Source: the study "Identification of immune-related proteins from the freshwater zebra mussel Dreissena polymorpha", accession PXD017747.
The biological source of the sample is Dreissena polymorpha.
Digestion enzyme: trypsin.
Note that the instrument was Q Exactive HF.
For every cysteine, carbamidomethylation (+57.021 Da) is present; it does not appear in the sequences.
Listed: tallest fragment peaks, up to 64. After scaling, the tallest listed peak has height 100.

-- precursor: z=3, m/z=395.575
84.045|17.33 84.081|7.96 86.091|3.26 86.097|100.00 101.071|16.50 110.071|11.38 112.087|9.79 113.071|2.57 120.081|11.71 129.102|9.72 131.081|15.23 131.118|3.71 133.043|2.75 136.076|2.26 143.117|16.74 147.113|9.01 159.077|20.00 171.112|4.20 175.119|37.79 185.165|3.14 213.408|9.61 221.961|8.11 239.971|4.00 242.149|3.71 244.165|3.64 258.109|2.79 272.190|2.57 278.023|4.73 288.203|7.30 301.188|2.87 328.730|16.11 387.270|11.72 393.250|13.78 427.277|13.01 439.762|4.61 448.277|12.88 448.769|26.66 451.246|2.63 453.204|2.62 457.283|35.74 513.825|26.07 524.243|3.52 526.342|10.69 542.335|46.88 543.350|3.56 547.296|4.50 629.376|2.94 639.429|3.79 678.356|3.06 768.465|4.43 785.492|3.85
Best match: TGLQEIVLRR
Match probability: 0.99
Molecular formula: C51H93N17O15; Explained intensity: 76%; Bonds covered: 7 of 9; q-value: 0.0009; Organism: Dreissena polymorpha
Peaks accounted for: 175.119 is y1; 272.190 is y4^2+; 328.730 is y5^2+; 785.492 is y6; 393.250 is y6^2+; 457.283 is y7^2+; 513.825 is y8^2+; 542.335 is y9^2+; 159.077 is b2; 427.277 is y3-NH3; 526.342 is y4-NH3; 639.429 is y5-NH3; 768.465 is y6-NH3; 448.277 is y7-H2O^2+; 448.769 is y7-NH3^2+; 131.081 is a2; 244.165 is a3; 143.117 is internal GL-CO; 171.112 is internal GL; 242.149 is internal LQ; 258.109 is internal QE; 84.045 is Imm-E-H2O; 86.097 is Imm-L/I; 101.071 is Imm-Q; 112.087 is Imm-R-NH3